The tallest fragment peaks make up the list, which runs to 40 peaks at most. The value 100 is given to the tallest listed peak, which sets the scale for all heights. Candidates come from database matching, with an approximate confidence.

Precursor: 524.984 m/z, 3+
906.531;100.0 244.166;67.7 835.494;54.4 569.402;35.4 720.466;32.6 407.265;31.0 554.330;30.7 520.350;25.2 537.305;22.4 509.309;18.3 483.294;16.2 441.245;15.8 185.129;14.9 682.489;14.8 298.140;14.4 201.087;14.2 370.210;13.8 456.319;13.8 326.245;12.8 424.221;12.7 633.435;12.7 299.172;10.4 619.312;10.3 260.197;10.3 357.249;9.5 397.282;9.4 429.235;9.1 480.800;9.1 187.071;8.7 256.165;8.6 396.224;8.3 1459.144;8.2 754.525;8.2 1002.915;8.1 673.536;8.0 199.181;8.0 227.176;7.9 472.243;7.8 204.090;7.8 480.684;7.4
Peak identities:
260.197 → y2 +IK
407.265 → y3 +F
520.350 → y4 +I
633.435 → y5 +L
720.466 → y6 +S
835.494 → y7 +D
906.531 → y8 +A
185.129 → b2 +LA
256.165 → b3 +A
483.294 → b5 +LN
554.330 → b6 +A
537.305 → b6-NH3
187.071 → int(AD)
199.181 → int(LI-CO)
227.176 → int(LI)
299.172 → int(ALN)
370.210 → int(AALN)
429.235 → int(DSLI)
Peptide: LAALNALADSLIFIK
Certainty: confident
Other candidates: none found
Chemical formula: C74H125N17O20
Calculated mass: 1571.9287 Da
Explained intensity: 56%
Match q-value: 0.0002
Measured neutral mass: 1571.930 Da
Order taken from the database: L1-A2, L4-N5, I14-K15

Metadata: Sample from Saccharomyces cerevisiae. Sample conditions: material: affinity pull-down eluate. Peptides were produced with trypsin as the protease. Acquired on Orbitrap Fusion Lumos. Note that fragments of known charge are reported as if singly charged.